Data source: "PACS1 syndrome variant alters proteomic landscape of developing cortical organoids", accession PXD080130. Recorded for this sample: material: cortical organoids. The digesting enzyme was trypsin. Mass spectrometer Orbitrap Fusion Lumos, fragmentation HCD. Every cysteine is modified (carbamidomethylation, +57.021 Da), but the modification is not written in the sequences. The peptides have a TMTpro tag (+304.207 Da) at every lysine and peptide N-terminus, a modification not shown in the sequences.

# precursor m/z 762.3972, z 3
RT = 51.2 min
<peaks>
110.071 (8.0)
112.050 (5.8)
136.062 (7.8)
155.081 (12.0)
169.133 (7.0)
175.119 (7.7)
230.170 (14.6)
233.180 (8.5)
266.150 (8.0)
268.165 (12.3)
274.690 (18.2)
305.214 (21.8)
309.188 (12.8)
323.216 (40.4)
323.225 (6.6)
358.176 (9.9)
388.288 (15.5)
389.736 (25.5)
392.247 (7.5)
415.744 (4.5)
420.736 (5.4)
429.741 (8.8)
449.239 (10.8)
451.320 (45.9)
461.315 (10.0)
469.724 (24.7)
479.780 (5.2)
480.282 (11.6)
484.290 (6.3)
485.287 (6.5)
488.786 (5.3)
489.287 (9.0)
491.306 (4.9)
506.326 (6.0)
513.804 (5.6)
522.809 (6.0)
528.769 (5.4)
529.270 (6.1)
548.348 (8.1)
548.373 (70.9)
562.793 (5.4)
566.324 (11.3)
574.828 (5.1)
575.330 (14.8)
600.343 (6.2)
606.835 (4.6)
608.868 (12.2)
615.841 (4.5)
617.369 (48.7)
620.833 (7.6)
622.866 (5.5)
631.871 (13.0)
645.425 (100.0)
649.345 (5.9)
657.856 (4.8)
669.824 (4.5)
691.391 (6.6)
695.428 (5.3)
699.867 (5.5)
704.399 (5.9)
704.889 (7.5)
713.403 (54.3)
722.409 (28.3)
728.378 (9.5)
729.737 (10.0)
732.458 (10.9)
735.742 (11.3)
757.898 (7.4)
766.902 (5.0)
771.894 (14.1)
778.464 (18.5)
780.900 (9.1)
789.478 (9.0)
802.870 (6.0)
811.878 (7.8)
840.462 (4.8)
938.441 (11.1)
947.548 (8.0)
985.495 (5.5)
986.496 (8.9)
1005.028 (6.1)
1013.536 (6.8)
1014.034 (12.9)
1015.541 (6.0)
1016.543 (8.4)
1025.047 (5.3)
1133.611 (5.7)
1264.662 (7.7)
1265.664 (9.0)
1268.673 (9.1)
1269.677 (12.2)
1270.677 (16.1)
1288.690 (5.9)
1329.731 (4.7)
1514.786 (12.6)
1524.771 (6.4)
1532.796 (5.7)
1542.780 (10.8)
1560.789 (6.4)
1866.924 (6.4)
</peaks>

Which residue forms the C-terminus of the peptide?
Lysine, symbol K.

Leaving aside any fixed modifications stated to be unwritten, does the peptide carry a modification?
Affirmative: phosphorylation on S3.

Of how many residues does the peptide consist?
Length: 17 residues.

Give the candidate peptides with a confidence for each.
SRS(+79.97)PGSPVGEGTGSPPK
Confidence: 99%

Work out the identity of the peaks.
int(PG) at 155.081; y(2)(2+) at 274.690; whole tag at 305.214; b(3)-H3PO4(2+) at 309.188; y(3)(2+) at 323.216; b(3)(2+) at 358.176; b(1) at 392.247; b(6)-H3PO4(2+) at 429.741; y(1) at 451.320; b(6)-H2O(2+) at 469.724; b(2) at 548.348; y(2) at 548.373; b(3)-H3PO4 at 617.369; b(10)-H3PO4(2+) at 620.833; y(3) at 645.425; b(11)-H3PO4(2+) at 649.345; b(10)(2+) at 669.824; b(12)-H3PO4(2+) at 699.867; b(13)-H3PO4(2+) at 728.378; precursor-H3PO4(3+) at 729.737; y(4) at 732.458; b(14)-H3PO4(2+) at 771.894; y(5) at 789.478; b(14)-H2O(2+) at 811.878; b(6)-H2O at 938.441; y(7) at 947.548; y(9) at 1133.611; y(11) at 1329.731; b(14)-H3PO4 at 1542.780